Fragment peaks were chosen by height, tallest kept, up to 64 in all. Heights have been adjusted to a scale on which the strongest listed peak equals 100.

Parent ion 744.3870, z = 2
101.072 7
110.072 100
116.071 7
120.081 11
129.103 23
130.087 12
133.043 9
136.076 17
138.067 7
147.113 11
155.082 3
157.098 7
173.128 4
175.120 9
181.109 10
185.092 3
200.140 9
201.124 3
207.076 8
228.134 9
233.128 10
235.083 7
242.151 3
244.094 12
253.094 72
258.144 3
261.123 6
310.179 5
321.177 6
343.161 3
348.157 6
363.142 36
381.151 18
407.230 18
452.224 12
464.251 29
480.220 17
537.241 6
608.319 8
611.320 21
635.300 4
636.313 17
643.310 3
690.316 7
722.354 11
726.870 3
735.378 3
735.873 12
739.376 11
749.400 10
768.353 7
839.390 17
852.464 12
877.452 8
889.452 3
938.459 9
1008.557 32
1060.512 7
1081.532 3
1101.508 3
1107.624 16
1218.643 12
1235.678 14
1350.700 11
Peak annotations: 147.113 -> y1 | 310.179 -> y2 | 407.230 -> y3 | 464.251 -> y4 | 611.320 -> y5 | 739.376 -> y6 | 852.464 -> y7 | 1008.557 -> y9 | 1107.624 -> y10 | 1235.678 -> y11 | 1350.700 -> y12 | 253.094 -> b2 | 381.151 -> b3 | 480.220 -> b4 | 537.241 -> b5 | 636.313 -> b6 | 749.400 -> b7 | 877.452 -> b8 | 1081.532 -> b10 | 129.103 -> y1-H2O | 130.087 -> y1-NH3 | 722.354 -> y6-NH3 | 1218.643 -> y11-NH3 | 235.083 -> b2-H2O | 363.142 -> b3-H2O | 452.224 -> a4 | 608.319 -> a6 | 735.378 -> precursor-H2O++ | 735.873 -> precursor-NH3++ | 155.082 -> int GP | 157.098 -> int VG | 200.140 -> int QV-CO | 228.134 -> int QV | 233.128 -> int PY-CO | 242.151 -> int IQ | 244.094 -> int DQ | 261.123 -> int PY | 343.161 -> int DQV | 101.072 -> Q immonium | 110.072 -> H immonium | 120.081 -> F immonium | 136.076 -> Y immonium
Leading candidate: HDQVGVIQFGPYK
Match confidence: near certain, 99%
Chemical formula: C69H102N18O19 | Precursor mass error: +1.7 ppm | Backbone bonds with an ion: 12 of 12 | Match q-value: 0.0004 | Organism: Homo sapiens | Precursor neutral mass: 1486.759 Da | Specificity: one end was not made by the enzyme

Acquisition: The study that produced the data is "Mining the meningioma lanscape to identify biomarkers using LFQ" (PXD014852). This one is from Homo sapiens. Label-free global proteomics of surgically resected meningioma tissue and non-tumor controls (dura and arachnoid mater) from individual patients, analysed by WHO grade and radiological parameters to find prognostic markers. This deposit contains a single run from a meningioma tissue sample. Experimental condition: material: brain tumor tissue; clinical group: meningioma. Digestion: trypsin. How were the spectra acquired? On Q Exactive, using HCD.